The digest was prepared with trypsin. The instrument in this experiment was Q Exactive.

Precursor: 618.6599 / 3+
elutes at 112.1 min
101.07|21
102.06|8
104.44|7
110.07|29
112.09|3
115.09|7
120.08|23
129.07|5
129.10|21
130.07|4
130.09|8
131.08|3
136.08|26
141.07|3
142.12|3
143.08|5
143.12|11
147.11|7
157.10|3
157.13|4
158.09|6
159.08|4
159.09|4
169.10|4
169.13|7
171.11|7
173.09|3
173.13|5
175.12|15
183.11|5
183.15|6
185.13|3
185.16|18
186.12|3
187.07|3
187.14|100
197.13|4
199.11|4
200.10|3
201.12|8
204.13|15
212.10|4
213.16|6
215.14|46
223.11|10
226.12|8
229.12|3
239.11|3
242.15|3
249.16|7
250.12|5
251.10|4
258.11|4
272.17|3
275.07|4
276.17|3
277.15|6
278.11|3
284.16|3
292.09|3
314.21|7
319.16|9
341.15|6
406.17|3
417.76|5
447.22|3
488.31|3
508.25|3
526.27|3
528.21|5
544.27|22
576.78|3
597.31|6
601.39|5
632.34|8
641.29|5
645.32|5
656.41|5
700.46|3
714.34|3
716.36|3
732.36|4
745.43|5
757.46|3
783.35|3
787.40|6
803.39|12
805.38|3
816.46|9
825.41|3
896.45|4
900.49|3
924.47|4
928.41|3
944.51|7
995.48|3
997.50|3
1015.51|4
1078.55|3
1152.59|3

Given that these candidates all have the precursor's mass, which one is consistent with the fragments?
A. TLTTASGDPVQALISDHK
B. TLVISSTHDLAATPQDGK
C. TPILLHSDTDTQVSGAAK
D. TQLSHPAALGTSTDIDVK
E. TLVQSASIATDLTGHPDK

TLVISSTHDLAATPQDGK, candidate B.

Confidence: 99%
Fragment matches: 147.11 y1, 204.13 y2, 319.16 y3, 447.22 y4, 544.27 y5, 645.32 y6, 716.36 y7, 787.40 y8, 900.49 y9, 1015.51 y10, 508.25 y10 2+, 1152.59 y11, 576.78 y11 2+, 714.34 y14 2+, 215.14 b2, 314.21 b3, 129.10 y1-H2O, 130.09 y1-NH3, 186.12 y2-H2O, 526.27 y5-H2O, 997.50 y10-H2O, 197.13 b2-H2O, 187.14 a2, 341.15 int(PQD), 101.07 imm. Q, 110.07 imm. H